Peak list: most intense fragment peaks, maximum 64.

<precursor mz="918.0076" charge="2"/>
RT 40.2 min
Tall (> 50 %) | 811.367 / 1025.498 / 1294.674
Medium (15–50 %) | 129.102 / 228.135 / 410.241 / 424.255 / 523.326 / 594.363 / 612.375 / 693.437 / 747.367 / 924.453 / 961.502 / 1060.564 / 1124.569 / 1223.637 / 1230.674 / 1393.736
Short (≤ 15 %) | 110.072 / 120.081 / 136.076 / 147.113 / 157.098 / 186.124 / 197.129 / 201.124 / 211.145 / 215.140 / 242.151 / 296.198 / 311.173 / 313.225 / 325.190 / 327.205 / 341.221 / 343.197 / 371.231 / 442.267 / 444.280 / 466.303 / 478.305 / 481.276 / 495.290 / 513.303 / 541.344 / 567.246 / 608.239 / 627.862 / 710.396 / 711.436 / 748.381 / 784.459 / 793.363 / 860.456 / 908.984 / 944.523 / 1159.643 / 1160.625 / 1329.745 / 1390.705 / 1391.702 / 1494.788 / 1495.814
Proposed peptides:
1. VGALTVAVVTLPFSM(+15.99)EGK [confident, 99%]
Elemental formula: C83H139N19O25S | Calculated monoisotopic mass: 1833.9910 Da | Precursor error: +5.2 ppm | Intensity explained: 79% | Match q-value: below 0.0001 | Neutral mass: 1834.001 Da | Residues the ladder does not order: V1-G2, P12-F13, S14-G17
Peak assignments: immonium F (120.081), a2 (129.102), y1 (147.113), b2 (157.098), y2-H2O (186.124), internal LT-H2O (197.129), internal TV (201.124), internal LP (211.145), internal LT (215.140), b3 (228.135), internal GAL (242.151), a4 (313.225), b4 (341.221), internal GALT (343.197), internal TVAV (371.231), b5-H2O (424.255), b5 (442.267), b6-H2O (523.326), y5 (567.246), b7-H2O (594.363), internal PFSM(+15.99)E (608.239), b7 (612.375), b8-H2O (693.437), b8 (711.436), y7-CH4SO (747.367), y7-H2O (793.363), y7 (811.367), y8-CH4SO (860.456), y8 (924.453), y9-CH4SO (961.502), y9 (1025.498), y10-CH4SO (1060.564), y10 (1124.569), y11-CH4SO (1159.643), y11 (1223.637), y12-CH4SO (1230.674), y12 (1294.674), y13-CH4SO (1329.745), y13 (1393.736), y14 (1494.788)

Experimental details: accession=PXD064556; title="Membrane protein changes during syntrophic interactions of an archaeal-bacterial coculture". Species listed for the study: Nitratidesulfovibrio vulgaris str. Hildenborough and Methanococcus maripaludis S2. Sample details: treatment: monoculture; material: whole cells; medium: CCMA medium, anaerobic, 37 °C; time: stationary phase. Digested with trypsin. Instrument and fragmentation method: Orbitrap Exploris 480, HCD.